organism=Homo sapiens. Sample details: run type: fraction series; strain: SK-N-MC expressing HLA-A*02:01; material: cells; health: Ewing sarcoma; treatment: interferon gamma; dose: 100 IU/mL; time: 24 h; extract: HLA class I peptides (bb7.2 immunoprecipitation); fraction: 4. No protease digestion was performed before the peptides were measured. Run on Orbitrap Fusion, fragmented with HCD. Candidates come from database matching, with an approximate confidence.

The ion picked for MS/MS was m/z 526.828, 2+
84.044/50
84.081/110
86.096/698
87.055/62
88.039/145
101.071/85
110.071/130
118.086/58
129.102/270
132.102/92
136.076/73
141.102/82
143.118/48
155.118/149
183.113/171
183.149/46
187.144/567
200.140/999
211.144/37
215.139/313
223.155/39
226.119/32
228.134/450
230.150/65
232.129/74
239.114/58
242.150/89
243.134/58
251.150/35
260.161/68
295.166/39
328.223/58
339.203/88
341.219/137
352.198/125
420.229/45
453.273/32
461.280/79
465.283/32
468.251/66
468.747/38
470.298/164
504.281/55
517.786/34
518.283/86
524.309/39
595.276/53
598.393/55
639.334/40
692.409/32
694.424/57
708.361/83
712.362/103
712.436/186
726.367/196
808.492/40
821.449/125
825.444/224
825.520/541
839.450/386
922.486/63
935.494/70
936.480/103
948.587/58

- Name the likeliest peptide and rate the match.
  NILNKPLQL
Conf.: 0.99

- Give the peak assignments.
  84.044 imm. Q-NH3, 84.081 imm. K-NH3, 86.096 imm. L/I, 87.055 a1, 101.071 imm. Q, 132.102 y1, 183.149 internal PL-CO, 200.140 a2, 211.144 internal PL, 228.134 b2, 242.150 y2-H2O, 243.134 y2-NH3, 260.161 y2, 339.203 internal PLQ, 341.219 b3, 453.273 y4-NH3, 461.280 b8++, 470.298 y4, 598.393 y5, 712.436 y6, 808.492 y7-NH3, 825.520 y7
Looks chimeric with: TLLSDTKYL (2+, m/z 527.30): 215.139 b2, 295.166 y2, 328.223 b3, 524.309 y4, 639.334 y5, 726.367 y6, 839.450 y7, 922.486 b8